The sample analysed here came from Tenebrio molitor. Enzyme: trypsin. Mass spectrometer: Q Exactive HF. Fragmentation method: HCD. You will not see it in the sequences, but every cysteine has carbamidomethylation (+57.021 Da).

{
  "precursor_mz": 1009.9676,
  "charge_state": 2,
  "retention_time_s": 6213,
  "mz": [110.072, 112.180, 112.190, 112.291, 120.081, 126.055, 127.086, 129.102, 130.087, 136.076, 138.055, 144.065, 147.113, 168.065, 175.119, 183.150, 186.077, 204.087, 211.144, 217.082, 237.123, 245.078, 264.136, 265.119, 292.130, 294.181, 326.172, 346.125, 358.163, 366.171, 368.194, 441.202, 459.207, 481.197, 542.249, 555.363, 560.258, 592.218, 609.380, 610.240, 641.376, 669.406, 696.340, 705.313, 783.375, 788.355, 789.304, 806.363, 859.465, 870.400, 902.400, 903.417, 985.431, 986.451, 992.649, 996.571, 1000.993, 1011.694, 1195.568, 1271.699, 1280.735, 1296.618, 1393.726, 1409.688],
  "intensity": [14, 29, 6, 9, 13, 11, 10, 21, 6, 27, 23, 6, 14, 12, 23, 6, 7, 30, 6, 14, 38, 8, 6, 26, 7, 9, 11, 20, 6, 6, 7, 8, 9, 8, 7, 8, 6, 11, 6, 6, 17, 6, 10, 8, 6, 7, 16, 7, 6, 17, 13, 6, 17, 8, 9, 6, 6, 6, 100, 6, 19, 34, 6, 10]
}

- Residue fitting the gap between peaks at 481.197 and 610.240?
  The spacing of 129.043 matches glutamate (E), whose residue mass is 129.043.

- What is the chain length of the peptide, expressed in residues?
  It has 17 residues.

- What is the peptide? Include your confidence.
  TYTDELTPIDSSCEIFK
Estimated probability: 99%
Also possible: none in contention

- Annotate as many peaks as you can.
  120.08 → imm(F)
129.10 → y1-H2O
130.09 → y1-NH3
136.08 → imm(Y)
147.11 → y1
183.15 → int. PI-CO
211.14 → int. PI
217.08 → int. TD
237.12 → a2
245.08 → int. DE
265.12 → b2
294.18 → y2
326.17 → int. PID
346.13 → int. TDE
358.16 → int. DEL
366.17 → b3
459.21 → int. TDEL
481.20 → b4
592.22 → b5-H2O
610.24 → b5
696.34 → y5
705.31 → b6-H2O
783.38 → y6
806.36 → b7-H2O
870.40 → y7
903.42 → b8-H2O
985.43 → y8
1195.57 → y10
1296.62 → y11
1409.69 → y12